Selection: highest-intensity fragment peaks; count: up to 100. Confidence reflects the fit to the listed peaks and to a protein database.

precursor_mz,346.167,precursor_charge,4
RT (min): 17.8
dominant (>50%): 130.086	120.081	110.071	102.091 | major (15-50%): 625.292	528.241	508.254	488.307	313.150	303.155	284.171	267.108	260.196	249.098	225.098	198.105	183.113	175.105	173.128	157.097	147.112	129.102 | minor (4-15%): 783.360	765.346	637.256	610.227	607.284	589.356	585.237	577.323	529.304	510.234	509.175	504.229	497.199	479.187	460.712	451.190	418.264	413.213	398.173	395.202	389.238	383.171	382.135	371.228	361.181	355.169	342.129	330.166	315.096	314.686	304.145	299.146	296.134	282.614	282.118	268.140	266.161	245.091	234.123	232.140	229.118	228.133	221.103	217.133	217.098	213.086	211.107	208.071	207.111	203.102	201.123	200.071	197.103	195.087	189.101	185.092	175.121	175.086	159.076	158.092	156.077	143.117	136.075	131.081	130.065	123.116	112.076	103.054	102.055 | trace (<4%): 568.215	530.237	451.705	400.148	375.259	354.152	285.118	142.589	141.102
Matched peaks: 102.055 = Imm-E, 110.071 = Imm-H, 120.081 = Imm-F, 129.102 = y1-H2O+, 130.086 = y1-NH3+, 142.589 = y2++, 147.112 = y1+, 198.105 = y3-H2O++, 207.111 = y3++, 211.107 = b2-NH3+, 228.133 = b2+, 266.161 = y2-H2O+, 282.118 = SHG internal, 284.171 = y2+, 296.134 = HGT internal, 304.145 = y5-H2O++, 313.150 = y5++, 342.129 = PDE internal, 382.135 = DEH internal, 395.202 = y3-H2O+, 413.213 = y3+, 451.705 = y8-H2O++, 460.712 = y8++, 479.187 = PDEH internal, 504.229 = y9++, 510.234 = y4-H2O+, 528.241 = y4+, 607.284 = y5-H2O+, 625.292 = y5+, 765.346 = y7-H2O+, 783.360 = y7+
Top candidate: LNFSHGTPDEHK
Confidence in the match: 99%
Modifications: none
Intensity explained: 46%
Bonds covered: 9 of 11
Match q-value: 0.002
Residues whose order the peaks leave open: L1-N2, G6-T7

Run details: The digestion used trypsin. Data acquired on Q Exactive.